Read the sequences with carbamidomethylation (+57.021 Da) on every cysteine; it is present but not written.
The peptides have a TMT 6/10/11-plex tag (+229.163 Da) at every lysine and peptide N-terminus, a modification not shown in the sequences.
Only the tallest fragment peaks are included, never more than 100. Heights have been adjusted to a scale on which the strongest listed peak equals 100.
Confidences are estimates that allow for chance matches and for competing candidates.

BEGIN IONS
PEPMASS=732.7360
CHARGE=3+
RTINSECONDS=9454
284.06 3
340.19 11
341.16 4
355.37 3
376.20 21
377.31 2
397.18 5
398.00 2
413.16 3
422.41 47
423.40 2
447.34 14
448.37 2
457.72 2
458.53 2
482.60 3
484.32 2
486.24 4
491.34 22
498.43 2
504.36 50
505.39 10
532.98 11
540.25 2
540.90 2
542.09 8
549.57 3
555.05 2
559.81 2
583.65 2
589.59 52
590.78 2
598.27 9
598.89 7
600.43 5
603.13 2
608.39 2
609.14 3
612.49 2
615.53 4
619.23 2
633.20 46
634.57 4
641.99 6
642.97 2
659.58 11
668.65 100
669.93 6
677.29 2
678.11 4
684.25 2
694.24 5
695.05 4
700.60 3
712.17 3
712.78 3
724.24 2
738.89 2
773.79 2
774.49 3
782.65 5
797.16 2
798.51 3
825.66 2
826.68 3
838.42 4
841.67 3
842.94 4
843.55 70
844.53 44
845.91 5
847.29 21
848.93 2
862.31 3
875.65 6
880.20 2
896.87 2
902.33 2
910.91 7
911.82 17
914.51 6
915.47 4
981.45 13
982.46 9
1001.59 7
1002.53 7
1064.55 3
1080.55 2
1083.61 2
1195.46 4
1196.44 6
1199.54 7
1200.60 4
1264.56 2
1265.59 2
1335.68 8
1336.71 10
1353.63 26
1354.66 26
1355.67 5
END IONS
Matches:
1) SLSS[Phospho]PTVTLSAPLEGAK: likely, 65%
2) SLS[Phospho]SPTVTLSAPLEGAK: unlikely, 20%
3) SLSSPT[Phospho]VTLSAPLEGAK: unlikely, 5%
4) S[Phospho]LSSPTVTLSAPLEGAK: unlikely, 5%
Taxon: Mus musculus; Precursor neutral mass: 2195.186 Da
Fragment ions under the best match:
376.20,y1
377.31,y1 iso1
422.41,y6++
447.34,y2
448.37,y2 iso1
491.34,b7++
504.36,y3
505.39,y3 iso1
532.98,b8-H2O++
589.59,b9-H2O++
598.27,b9++
608.39,y10++
633.20,y4 or b10-H2O++
668.65,b11-H2O++
684.25,b4
843.55,y6
844.53,y6 iso1
847.29,b14++
910.91,b16++
914.51,y7
915.47,y7 iso1
981.45,b7
982.46,b7 iso1
1001.59,y8
1064.55,b8-H2O
1335.68,b11-H2O
1353.63,b11
1354.66,b11 iso1

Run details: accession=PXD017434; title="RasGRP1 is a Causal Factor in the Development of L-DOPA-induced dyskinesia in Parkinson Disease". Organism of origin: Mus musculus. Conditions of this sample: material: striatum; treatment: L-DOPA; extract: phosphopeptide enrichment (Fe-NTA). Digestion protease: trypsin. MS2 spectra: CID, acquired on Orbitrap Fusion. Fragment m/z values are accurate only to about 0.5.